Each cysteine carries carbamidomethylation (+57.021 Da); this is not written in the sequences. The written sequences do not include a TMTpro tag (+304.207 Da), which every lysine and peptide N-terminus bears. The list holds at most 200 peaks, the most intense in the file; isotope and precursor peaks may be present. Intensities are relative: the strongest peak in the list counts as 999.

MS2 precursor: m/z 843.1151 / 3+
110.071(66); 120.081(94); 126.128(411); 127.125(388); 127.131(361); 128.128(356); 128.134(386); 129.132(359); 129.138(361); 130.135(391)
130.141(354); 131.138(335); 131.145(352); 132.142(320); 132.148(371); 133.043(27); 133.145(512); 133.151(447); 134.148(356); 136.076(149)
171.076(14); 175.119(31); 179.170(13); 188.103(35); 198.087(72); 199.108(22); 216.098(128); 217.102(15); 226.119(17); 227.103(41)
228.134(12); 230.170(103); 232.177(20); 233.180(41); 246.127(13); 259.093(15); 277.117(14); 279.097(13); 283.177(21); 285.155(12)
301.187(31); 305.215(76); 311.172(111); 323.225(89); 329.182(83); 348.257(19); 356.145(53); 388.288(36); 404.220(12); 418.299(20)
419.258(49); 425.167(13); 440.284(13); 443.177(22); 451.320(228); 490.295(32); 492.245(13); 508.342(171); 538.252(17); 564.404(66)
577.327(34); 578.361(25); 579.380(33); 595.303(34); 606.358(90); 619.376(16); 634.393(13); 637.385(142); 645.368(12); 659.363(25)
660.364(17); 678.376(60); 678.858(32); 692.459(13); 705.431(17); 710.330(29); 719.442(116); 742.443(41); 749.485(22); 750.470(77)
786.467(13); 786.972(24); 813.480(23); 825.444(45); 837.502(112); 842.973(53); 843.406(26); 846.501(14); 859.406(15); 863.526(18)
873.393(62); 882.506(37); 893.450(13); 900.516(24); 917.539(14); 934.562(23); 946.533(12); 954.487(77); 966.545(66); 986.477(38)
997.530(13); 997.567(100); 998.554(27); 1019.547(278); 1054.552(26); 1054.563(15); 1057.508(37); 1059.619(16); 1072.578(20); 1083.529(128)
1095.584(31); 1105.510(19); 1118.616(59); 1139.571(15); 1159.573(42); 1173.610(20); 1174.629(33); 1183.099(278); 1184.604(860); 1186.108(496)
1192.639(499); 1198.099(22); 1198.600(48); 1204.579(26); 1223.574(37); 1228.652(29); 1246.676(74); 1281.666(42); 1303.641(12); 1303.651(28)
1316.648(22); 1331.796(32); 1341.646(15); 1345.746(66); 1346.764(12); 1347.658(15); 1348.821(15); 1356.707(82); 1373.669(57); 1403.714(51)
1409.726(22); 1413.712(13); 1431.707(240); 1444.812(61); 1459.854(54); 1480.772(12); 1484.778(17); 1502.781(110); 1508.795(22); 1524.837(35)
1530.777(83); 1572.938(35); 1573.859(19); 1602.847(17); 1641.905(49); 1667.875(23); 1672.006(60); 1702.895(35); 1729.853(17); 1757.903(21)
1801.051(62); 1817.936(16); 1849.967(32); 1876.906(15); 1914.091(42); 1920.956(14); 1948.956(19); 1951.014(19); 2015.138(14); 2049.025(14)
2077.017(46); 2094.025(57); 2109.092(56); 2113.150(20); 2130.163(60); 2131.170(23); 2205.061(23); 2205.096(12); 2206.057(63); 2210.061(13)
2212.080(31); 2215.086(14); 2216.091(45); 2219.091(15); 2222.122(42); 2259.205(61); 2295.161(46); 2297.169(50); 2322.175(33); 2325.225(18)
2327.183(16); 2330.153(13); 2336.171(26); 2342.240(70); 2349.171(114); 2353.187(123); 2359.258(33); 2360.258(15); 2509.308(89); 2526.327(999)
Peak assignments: no ion series assigned
Putative IDs: unidentified

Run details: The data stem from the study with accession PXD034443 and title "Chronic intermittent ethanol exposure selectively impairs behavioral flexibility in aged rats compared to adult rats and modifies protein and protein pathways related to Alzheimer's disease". The sample comes from Rattus norvegicus. Sample conditions: material: hippocampus; time: young adult (8 weeks old at start); tmt mix: ethanol gavage and water gavage rats; fraction: 2. Proteins were proteolysed with trypsin. Instrument: Q Exactive HF.